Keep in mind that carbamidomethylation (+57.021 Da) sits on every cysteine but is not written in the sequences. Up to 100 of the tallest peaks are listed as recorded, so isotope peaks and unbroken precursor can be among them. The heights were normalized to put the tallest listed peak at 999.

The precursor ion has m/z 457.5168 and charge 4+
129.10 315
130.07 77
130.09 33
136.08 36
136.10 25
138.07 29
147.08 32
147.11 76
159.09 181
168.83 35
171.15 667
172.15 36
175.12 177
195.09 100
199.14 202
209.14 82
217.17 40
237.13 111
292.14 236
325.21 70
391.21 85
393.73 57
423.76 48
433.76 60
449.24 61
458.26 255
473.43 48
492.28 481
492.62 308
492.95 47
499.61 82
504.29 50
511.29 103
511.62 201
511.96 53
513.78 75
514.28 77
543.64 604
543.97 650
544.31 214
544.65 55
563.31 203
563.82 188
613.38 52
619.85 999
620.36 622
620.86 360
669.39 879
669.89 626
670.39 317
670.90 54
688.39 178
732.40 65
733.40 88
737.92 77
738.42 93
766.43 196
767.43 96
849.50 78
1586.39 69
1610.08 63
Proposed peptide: VVPGHVLVCPLRPVER, 0.99
Modifications: only the fixed ones
Monoisotopic mass: 1826.0349 Da
Error: +1.7 ppm
Matched intensity: 77%
Bond coverage: 9 of 15
Residues whose order the peaks leave open: P10-E15
Assigned peaks: {"171.15": "a2", "172.15": "a2 iso1", "175.12": "y1", "195.09": "int(GH)", "199.14": "b2", "209.14": "int(HV-CO)", "237.13": "int(HV)", "292.14": "int(PGH)", "391.21": "int(VPGH)", "433.76": "y7²⁺", "492.28": "y12³⁺", "492.62": "y12³⁺ iso1", "492.95": "y12³⁺ iso2", "504.29": "int(PGHVL)", "511.29": "y13³⁺", "513.78": "y8²⁺", "514.28": "y8²⁺ iso1", "543.64": "y14³⁺", "543.97": "y14³⁺ iso1", "544.31": "y14³⁺ iso2", "544.65": "y14³⁺ iso3", "563.31": "y9²⁺", "619.85": "y10²⁺", "620.36": "y10²⁺ iso1", "620.86": "y10²⁺ iso2", "669.39": "y11²⁺", "669.89": "y11²⁺ iso1", "670.39": "y11²⁺ iso2", "737.92": "y12²⁺", "738.42": "y12²⁺ iso1", "766.43": "y13²⁺", "849.50": "y7-NH3"}

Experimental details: Sample source (organism): Homo sapiens. Precursors were fragmented using HCD.